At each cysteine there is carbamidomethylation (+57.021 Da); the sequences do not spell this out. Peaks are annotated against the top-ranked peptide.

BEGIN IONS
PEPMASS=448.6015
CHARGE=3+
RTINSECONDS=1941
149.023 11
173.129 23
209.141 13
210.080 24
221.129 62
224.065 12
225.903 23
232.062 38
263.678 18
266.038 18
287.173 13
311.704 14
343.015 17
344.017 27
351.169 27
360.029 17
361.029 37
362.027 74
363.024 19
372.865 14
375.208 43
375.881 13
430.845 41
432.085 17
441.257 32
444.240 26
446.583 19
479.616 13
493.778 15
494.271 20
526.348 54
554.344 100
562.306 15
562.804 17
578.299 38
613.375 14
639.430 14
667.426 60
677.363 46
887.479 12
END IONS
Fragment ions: y3 = 351.17, y5 = 578.30, y6 = 677.36, b4 = 441.26, b4(2+) = 221.13, b5 = 554.34, b6 = 667.43, y3-CH4SO = 287.17, a5 = 526.35, a6 = 639.43
Peptide call: GRLNLLVNIM[Oxidation]GK (highly likely, 90%)
Formula: C58H106N18O16S
Matched intensity: 40%
Bond coverage: 5 of 11
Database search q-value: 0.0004
Measured neutral mass: 1342.783 Da

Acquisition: The digest was prepared with trypsin. The measurements used Q Exactive HF as the mass spectrometer and HCD for fragmentation.